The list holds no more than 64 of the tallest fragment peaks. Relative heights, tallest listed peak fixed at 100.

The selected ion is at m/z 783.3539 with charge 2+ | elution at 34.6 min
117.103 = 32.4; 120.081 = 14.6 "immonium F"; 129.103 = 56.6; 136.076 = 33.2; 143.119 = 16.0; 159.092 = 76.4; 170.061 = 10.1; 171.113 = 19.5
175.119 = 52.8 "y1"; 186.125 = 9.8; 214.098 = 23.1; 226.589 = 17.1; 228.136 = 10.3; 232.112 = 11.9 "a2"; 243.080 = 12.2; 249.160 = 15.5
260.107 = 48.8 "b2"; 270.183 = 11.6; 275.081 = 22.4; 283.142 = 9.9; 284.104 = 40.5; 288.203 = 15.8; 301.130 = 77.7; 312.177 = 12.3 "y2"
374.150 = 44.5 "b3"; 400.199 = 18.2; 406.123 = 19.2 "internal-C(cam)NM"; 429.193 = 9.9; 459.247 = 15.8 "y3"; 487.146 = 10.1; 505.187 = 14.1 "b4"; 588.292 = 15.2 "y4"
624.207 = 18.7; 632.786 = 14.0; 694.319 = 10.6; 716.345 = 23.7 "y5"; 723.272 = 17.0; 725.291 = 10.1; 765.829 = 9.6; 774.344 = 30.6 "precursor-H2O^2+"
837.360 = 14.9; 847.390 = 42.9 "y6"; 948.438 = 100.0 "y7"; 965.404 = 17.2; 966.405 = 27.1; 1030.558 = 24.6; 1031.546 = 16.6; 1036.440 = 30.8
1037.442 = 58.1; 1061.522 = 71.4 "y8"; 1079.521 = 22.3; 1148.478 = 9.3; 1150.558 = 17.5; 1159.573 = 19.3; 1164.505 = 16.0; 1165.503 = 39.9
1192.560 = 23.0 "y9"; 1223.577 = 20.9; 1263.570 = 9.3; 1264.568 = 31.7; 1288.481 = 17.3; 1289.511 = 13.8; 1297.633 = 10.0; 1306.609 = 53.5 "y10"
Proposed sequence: VC(cam)NMLTMQEFHR
Estimated confidence: almost certain, 99%
Mods: carbamidomethylation on C2; Matched intensity: 36%; Order taken from the database: V1-C2

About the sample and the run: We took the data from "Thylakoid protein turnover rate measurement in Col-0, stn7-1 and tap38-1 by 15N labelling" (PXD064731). The sample derives from Arabidopsis thaliana. Sample details: strain: Col-0; genotype: wild type; treatment: 15N metabolic labelling. The enzyme used for digestion was trypsin. Instrument used: Orbitrap Exploris 240. Fragmentation used: HCD.